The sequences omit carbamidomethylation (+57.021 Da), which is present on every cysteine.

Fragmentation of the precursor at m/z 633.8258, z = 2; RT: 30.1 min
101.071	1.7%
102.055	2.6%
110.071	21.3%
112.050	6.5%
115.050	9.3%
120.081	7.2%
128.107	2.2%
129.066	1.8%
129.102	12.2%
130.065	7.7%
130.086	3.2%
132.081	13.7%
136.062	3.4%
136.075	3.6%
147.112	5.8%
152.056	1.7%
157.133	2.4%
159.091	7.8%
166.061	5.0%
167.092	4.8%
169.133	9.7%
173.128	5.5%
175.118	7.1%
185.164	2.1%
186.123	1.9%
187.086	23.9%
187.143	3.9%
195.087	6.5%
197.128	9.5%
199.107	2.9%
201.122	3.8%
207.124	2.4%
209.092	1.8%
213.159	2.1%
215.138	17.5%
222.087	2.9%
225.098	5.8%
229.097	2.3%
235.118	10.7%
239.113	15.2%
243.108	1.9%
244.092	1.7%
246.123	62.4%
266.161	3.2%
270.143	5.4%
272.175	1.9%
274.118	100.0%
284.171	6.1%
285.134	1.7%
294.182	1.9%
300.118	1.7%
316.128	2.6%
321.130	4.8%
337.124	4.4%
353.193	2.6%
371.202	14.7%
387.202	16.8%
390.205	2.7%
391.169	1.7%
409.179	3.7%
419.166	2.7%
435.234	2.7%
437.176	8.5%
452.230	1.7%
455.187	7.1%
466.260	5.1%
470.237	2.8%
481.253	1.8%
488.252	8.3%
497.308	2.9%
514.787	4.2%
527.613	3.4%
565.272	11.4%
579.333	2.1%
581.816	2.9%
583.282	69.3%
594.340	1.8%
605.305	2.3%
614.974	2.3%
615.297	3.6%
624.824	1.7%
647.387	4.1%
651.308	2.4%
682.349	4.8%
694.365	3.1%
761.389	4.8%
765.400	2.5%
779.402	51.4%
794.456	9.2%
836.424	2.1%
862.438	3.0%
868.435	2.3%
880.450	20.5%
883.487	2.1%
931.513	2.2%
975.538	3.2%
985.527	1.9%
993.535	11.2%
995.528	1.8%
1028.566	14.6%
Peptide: SWLTPVPDSHK
Confidence: secure, 99%
Modified residues: none; Molecular formula: C58H87N15O17; Calculated monoisotopic mass: 1265.6404 Da; Precursor error: -2.7 ppm; Protein: Proteasome activator complex subunit 4 (PSME4, Q14997); Residues: 377-387; Organism: Homo sapiens; Stretches of unproven order: S1-W2, P7-D8
Labelled peaks:
110.07 → imm H
129.10 → y1-H2O
130.09 → y1-NH3
147.11 → y1
159.09 → imm W
169.13 → internal PV-CO
187.14 → internal LT-CO
197.13 → internal PV
199.11 → internal TP
215.14 → internal LT
225.10 → internal SH
246.12 → a2
266.16 → y2-H2O
274.12 → b2
284.17 → y2
294.18 → internal PVP
300.12 → internal PDS
353.19 → y3-H2O
371.20 → y3
387.20 → b3
390.21 → y7(2+)
437.18 → internal PDSH
470.24 → b4-H2O
488.25 → b4
565.27 → y5-H2O
583.28 → y5
624.82 → parent-H2O(2+)
682.35 → y6
761.39 → y7-H2O
779.40 → y7
862.44 → y8-H2O
880.45 → y8
993.54 → y9
Likely co-fragmented peptide: THPHFVIPYR, 2+, precursor 633.84. Ions: y1 175.12, b2 239.11, y3 435.23, y5 647.39, y6 794.46, y7 931.51, y8 1028.57

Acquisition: Source organism: Homo sapiens. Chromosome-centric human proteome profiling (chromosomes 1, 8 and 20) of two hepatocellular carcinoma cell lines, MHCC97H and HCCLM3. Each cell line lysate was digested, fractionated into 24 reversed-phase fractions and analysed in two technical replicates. The sample: run type: fraction series; strain: MHCC97H; material: cells; health: hepatocellular carcinoma; method: Q Exactive, data-dependent LC-MS/MS. Fragmented using HCD.